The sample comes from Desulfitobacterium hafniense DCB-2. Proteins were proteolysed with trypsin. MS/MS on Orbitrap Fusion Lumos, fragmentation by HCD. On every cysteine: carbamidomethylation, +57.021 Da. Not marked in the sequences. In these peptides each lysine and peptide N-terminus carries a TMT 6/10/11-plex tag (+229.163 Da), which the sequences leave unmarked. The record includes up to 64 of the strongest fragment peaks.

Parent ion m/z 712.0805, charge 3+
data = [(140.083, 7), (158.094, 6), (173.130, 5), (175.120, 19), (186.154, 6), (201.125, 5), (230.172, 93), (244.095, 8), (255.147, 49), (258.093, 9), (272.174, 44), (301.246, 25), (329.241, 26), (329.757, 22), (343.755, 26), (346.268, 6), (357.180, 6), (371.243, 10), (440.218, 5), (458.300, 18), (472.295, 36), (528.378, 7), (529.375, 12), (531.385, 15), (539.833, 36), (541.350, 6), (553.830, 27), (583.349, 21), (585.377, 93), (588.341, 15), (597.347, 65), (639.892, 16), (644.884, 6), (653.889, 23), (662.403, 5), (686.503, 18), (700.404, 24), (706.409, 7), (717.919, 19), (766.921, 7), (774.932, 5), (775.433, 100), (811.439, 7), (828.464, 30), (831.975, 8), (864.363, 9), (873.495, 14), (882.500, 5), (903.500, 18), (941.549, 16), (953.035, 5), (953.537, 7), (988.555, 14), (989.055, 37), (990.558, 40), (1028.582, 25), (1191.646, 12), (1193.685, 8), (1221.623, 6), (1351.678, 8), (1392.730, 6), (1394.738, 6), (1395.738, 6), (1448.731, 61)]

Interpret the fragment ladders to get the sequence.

Precursor (3+) at m/z 712.0805: neutral mass 2133.220 Da.

y-ion ladder, read starting at the C-terminus, from H2O plus a proton (19.018):
y1 175.120: +156.102 = R
y2 272.174: +97.054 = P
y3 371.243: +99.069 = V
y4 472.295: +101.052 = T
y5 585.377: +113.082 = L/I
y6 700.404: +115.027 = D
y7 828.464: +128.060 = Q
y8 941.549: +113.085 = L/I
y9 1028.582: +87.033 = S
y10 1191.646: +163.064 = Y
y11 1351.678: +160.032 = C(+57.02)
y12 1448.731: +97.053 = P
Interval from the last y ion to the full peptide (MH+): 685.50 = a gap that could be K(+229.16) + V, after taking off the terminal +229.16

From a start of one proton (1.007), the b ions read from the N-terminal end:
b1 329.241: +328.234 = V with the terminal +229.16
b2 686.503: +357.262 = K(+229.16)
b? 1193.685: +507.182 = unidentified residues

The sequence assigned to this spectrum is VKPCYSIQDITVPR, and its computed mass is 2133.202 Da. The masses do not tell L from I, so that choice is not read from the ladders.

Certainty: 0.99
Peak assignments: [(175.120, "y1"), (272.174, "y2"), (371.243, "y3"), (472.295, "y4"), (585.377, "y5"), (700.404, "y6"), (828.464, "y7"), (941.549, "y8"), (1028.582, "y9"), (1191.646, "y10"), (1351.678, "y11"), (1448.731, "y12"), (903.500, "y13++"), (329.241, "b1"), (686.503, "b2"), (343.755, "b2++"), (553.830, "b5++"), (1193.685, "b6"), (597.347, "b6++"), (653.889, "b7++"), (717.919, "b8++"), (775.433, "b9++"), (831.975, "b10++"), (882.500, "b11++"), (158.094, "y1-NH3"), (255.147, "y2-NH3"), (811.439, "y7-NH3"), (588.341, "b6-H2O++"), (644.884, "b7-H2O++"), (766.921, "b9-NH3++"), (873.495, "b11-H2O++"), (301.246, "a1"), (706.409, "p-NH3+++"), (173.130, "internal SI-CO"), (201.125, "internal SI"), (244.095, "internal QD"), (258.093, "internal PC"), (357.180, "internal IQD"), (230.172, "whole tag")]